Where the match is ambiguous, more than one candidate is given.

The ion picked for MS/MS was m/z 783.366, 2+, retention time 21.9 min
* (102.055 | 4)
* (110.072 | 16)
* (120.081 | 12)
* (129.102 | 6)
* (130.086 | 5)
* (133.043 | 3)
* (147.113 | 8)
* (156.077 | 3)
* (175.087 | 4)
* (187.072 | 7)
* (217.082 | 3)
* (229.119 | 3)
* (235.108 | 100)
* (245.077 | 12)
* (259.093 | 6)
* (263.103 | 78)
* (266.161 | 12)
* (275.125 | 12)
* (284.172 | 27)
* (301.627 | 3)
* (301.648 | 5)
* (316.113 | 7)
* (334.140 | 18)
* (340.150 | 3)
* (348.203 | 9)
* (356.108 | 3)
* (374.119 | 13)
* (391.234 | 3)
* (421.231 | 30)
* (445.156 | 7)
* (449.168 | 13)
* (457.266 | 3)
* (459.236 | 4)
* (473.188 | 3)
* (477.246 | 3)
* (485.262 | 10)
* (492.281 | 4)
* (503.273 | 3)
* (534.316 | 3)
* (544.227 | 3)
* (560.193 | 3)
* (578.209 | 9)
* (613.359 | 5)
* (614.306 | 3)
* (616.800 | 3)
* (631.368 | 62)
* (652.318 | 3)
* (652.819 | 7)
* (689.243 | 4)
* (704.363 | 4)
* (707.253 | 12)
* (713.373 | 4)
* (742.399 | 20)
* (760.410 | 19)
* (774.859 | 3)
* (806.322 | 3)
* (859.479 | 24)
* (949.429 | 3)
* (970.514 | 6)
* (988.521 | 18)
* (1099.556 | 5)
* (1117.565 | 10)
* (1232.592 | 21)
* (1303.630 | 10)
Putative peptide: DFADEEVEPIHHK, 99%
Modifications: none
Calculated mass: 1564.7158 Da
Protein: Secretogranin-1 (chgb.S, A0A1L8G1P6)
Position in protein: 154-166
Fragment annotation:
  235.11 a2
  263.10 b2
  631.37 y5
  421.23 y3
  284.17 y2
  859.48 y7
  1232.59 y10
  742.40 y6-H2O
  760.41 y6
  334.14 b3
  988.52 y8
  110.07 imm. H
  449.17 b4
  374.12 internal DEE
  245.08 internal DE
  275.13 internal HH
  266.16 y2-H2O
  707.25 b6
  120.08 imm. F
  1303.63 y11
  485.26 internal PIHH
  1117.57 y9
  348.20 internal PIH
  578.21 b5
  147.11 y1
  445.16 internal ADEE
  187.07 internal AD
  316.11 internal ADE
  129.10 y1-H2O
  259.09 internal EE
  970.51 y8-H2O
  1099.56 y9-H2O
  130.09 y1-NH3
  102.06 imm. E
  689.24 b6-H2O
  534.32 y4
  652.32 y11++
  473.19 internal DEEV
  806.32 b7
  774.86 precursor-NH3++
  616.80 y10++
  356.11 internal DEE-H2O
  229.12 internal EV
  477.25 internal EPIH
  217.08 internal DE-CO

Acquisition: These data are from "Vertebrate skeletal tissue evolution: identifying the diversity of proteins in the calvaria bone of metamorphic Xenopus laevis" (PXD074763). Material from Xenopus laevis was analysed. Sample details: material: calvaria bone (frontoparietal); time: stage NF60 (metamorphic tadpole). Proteins were digested with trypsin. Measured on Q Exactive HF-X (HCD).